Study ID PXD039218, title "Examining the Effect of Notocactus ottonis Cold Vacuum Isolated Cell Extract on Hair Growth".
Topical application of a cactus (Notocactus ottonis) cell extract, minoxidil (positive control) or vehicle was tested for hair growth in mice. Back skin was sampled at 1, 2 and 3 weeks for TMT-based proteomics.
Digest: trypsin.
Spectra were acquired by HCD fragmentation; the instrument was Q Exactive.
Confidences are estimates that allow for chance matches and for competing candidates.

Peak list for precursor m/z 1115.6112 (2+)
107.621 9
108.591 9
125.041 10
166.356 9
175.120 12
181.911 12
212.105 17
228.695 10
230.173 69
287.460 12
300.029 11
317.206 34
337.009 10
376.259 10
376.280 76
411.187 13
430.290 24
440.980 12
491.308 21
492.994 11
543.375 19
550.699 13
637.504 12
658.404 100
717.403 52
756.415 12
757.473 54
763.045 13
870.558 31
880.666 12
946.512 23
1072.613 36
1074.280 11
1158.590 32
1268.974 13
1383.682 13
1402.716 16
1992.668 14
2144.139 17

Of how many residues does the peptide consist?
Number of residues: 17.

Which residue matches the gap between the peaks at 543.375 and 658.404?
gap=115.029; residue=aspartate (D); residue mass=115.027

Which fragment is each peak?
whole tag 230.17, b1 317.21, y1 376.28, b2 430.29, y2 491.31, b3 543.38, b4 658.40, y4 717.40, b5 757.47, b6 870.56, y7 946.51, b8 1072.61, y9 1158.59

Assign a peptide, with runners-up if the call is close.
(tmt)-SLLDVISDPDAGTPEDK(tmt)
Reliability: almost certain

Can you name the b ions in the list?
b1, b2, b3, b4, b5, b6 and b8.

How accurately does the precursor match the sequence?
We calculate m/z 1115.5964, so the error is +13.3 ppm.